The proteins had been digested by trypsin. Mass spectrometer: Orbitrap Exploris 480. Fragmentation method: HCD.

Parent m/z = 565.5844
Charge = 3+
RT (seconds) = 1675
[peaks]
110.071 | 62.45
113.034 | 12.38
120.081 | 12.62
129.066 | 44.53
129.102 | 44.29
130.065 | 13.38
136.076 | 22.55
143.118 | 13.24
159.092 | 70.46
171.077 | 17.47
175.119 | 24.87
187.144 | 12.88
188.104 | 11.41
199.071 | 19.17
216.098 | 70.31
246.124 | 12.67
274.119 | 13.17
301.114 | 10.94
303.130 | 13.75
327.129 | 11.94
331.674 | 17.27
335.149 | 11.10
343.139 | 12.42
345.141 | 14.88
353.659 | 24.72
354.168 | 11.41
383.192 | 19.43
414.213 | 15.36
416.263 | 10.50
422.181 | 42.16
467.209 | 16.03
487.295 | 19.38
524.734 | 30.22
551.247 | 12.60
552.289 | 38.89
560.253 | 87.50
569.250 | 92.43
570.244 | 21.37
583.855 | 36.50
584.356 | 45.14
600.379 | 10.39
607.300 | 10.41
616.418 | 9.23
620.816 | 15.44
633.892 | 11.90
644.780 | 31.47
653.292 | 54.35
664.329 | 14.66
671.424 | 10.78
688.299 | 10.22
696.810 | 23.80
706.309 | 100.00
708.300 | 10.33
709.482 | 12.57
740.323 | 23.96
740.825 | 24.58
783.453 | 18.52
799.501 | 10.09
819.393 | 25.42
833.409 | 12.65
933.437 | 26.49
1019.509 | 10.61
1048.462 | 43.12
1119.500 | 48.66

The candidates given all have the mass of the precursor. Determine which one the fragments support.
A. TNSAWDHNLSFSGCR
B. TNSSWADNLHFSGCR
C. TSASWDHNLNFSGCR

B (TNSSWADNLHFSGCR).

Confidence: 0.99
Fragment ions: 110.071 H immonium, 120.081 F immonium, 159.092 W immonium, 175.119 y_1, 188.104 a_2, 199.071 b_2-NH3, 216.098 b_2, 246.124 int. SW-CO, 274.119 int. SW, 301.114 int. ADN, 303.130 b_3, 335.149 y_3, 345.141 y_6-NH3 2+, 353.659 y_6 2+, 422.181 y_4, 524.734 y_9 2+, 560.253 y_10 2+, 569.250 y_5, 644.780 y_11-NH3 2+, 653.292 y_11 2+, 688.299 y_6-H2O, 696.810 y_12 2+, 706.309 y_6, 740.323 y_13 2+, 740.825 y_13 2+ 13C, 819.393 y_7, 933.437 y_8, 1048.462 y_9, 1119.500 y_10